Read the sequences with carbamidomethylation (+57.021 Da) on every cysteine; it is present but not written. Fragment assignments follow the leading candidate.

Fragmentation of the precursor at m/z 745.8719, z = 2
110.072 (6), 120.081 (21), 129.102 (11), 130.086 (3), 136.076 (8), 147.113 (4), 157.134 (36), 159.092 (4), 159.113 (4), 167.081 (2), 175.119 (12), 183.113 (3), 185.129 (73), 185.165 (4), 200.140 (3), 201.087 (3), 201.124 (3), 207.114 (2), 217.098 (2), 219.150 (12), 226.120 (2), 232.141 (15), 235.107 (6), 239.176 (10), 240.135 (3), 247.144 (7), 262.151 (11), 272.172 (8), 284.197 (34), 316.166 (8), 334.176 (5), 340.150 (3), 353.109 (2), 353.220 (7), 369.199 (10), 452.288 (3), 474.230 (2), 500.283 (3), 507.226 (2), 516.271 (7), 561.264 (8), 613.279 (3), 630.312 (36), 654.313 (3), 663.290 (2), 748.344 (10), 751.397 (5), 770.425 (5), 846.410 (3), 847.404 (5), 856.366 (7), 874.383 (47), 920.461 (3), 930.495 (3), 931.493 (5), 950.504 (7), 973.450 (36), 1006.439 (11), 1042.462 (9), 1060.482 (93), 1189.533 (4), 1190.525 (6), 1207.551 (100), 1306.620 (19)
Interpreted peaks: 110.072: Imm-H, 120.081: Imm-F, 157.134: a2, 175.119: y1, 185.129: b2, 207.114: int FS-CO, 217.098: int FS-H2O, 219.150: int VF-CO, 232.141: y2, 235.107: int FS, 247.144: int VF, 284.197: b3, 316.166: int VFS-H2O, 334.176: int VFS, 369.199: y3, 500.283: b5-H2O, 516.271: y4, 630.312: y5, 856.366: y7-H2O, 874.383: y7, 973.450: y8, 1060.482: y9, 1189.533: y10-H2O, 1190.525: y10-NH3, 1207.551: y10, 1306.620: y11
Peptide matches:
1. ALVFSVEDNFHGR (0.99)
Mods: none
Calculated monoisotopic mass: 1489.7314 Da
Precursor error: -1.4 ppm
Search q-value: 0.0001
Species: Verticillium dahliae
Order not shown by the fragments: A1-L2, E7-D8

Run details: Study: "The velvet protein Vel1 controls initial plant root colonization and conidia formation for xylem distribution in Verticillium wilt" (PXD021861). Sample species: Verticillium dahliae JR2. The proteins were cleaved with trypsin. Acquired on Q Exactive HF. Fragment m/z values are singly charged equivalents where a charge could be assigned, and as recorded otherwise.